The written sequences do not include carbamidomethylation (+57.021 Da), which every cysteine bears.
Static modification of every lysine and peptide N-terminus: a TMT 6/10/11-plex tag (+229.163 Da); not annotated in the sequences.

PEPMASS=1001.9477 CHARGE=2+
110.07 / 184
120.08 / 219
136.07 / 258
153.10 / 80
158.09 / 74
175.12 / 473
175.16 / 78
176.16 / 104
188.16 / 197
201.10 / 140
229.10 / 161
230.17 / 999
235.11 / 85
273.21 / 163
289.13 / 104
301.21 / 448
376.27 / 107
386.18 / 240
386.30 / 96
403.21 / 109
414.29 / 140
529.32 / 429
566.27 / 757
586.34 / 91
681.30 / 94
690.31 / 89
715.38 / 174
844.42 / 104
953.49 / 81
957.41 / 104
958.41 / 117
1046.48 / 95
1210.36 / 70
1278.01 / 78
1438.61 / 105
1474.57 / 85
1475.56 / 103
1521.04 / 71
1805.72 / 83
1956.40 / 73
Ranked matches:
* ALDGEESDFEDYPMR (99%)
Mods: only the fixed ones
Formula: C83[13C]4H128N19[15N]O32S
Calculated mass: 2001.8829 Da
Precursor error: -1.0 ppm
Cleavages seen: 11 of 14
Protein: Spindle and kinetochore-associated protein 3 (SKA3, Q8IX90)
Protein positions: 28-42
Species: Homo sapiens
Measured neutral mass: 2001.881 Da
Stretches of unproven order: S7-D8, F9-E10, P13-M14
Labelled peaks: 120.08 [F immonium]; 136.07 [Y immonium]; 158.09 [y1-NH3]; 175.12 [y1]; 201.10 [internal PM-CO]; 229.10 [internal PM]; 230.17 [whole tag]; 273.21 [a1]; 289.13 [y2-NH3]; 301.21 [b1]; 386.18 [y3-NH3]; 386.30 [a2]; 403.21 [y3]; 414.29 [b2]; 529.32 [b3]; 566.27 [y4]; 586.34 [b4]; 681.30 [y5]; 715.38 [b5]; 844.42 [b6]; 957.41 [y7]; 958.41 [y7 iso1]; 1046.48 [b8]; 1474.57 [y12]

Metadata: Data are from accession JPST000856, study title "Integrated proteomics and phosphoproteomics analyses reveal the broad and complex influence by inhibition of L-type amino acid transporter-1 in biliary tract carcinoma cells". Source organism: Homo sapiens. Conditions of this sample: strain: KKU-213; material: biliary tract cancer cells; extract: whole proteome. The proteins had been digested by trypsin. Instrument | Q Exactive.